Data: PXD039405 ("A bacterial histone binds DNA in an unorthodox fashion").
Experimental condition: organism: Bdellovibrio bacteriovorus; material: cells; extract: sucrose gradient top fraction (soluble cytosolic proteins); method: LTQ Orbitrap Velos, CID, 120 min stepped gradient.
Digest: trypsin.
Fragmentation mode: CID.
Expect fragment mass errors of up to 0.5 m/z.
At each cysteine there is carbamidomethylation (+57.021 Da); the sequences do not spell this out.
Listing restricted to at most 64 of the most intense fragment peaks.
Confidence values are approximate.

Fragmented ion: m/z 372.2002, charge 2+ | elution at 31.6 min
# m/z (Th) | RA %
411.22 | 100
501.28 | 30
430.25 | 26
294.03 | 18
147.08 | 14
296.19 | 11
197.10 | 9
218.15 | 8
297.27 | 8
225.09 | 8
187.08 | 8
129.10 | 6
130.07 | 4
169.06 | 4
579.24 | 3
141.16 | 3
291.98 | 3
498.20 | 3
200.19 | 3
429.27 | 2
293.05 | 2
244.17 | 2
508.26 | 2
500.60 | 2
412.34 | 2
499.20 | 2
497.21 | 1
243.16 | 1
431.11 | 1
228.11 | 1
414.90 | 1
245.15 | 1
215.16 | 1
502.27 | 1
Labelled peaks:
- y1-H2O, 129.10
- y1, 147.08
- y2-H2O, 200.19
- y2, 218.15
- b2-H2O, 225.09
- b3-H2O, 296.19
- b4-H2O, 411.22
- b4-H2O M+1, 412.34
- b4, 429.27
- y4, 430.25
- y4 M+1, 431.11
- y5, 501.28
- y5 M+1, 502.27
- b6-H2O, 579.24
ID: EIADPAK (secure, 98%)
Chemical formula: C32H54N8O12 | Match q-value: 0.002 | Stretches of unproven order: E1-I2